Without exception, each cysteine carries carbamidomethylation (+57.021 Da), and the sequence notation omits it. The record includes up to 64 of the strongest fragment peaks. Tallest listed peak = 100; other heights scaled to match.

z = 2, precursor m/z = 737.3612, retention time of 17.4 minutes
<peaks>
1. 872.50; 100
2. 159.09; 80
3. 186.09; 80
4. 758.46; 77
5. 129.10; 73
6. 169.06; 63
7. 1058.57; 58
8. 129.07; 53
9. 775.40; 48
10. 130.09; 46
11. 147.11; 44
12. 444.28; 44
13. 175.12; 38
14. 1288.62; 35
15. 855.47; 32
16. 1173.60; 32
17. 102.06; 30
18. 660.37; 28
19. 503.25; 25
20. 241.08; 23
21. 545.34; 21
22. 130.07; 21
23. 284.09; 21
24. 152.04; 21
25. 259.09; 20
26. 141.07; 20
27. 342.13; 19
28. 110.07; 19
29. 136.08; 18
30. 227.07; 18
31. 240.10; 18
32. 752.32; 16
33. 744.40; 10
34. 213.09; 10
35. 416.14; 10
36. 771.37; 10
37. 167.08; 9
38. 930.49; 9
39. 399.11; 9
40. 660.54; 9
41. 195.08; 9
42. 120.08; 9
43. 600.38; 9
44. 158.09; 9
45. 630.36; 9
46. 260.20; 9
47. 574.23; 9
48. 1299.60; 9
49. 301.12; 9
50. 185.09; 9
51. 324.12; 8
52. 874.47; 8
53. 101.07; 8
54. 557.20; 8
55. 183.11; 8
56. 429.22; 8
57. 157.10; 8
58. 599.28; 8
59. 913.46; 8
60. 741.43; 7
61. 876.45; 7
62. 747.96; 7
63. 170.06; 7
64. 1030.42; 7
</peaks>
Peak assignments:
147.11	y1
260.20	y2
444.28	y4
600.38	y5
758.46	y7
872.50	y8
1058.57	y9
1173.60	y10
1288.62	y11
186.09	b2
301.12	b3
416.14	b4
1030.42	b9
129.10	y1-H2O
130.09	y1-NH3
741.43	y7-NH3
855.47	y8-NH3
169.06	b2-NH3
284.09	b3-NH3
399.11	b4-NH3
158.09	a2
157.10	int(PS-CO)
167.08	int(PS-H2O)
185.09	int(PS)
429.22	int(NGTR)
101.07	immonium Q
159.09	immonium W
170.06	b2-NH3 iso1
ID: GQDDWNGTRPSLK - 99%
Modified residues: none; Precursor mass error: +4.8 ppm; Explained intensity: 60%; Protein: KH domain-containing, RNA-binding, signal transduction-associated protein 1 (KHDRBS1, Q07666); Position in protein: 412-424; Species: Homo sapiens; Neutral mass: 1472.708 Da

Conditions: The specimen is from Homo sapiens. Recorded for this sample: strain: HUVEC (primary human umbilical vein endothelial cells); material: endothelial cells; treatment: interleukin 1-beta; extract: nuclear protein fraction; method: label-free DDA, Q Exactive. Fragmentation type: HCD.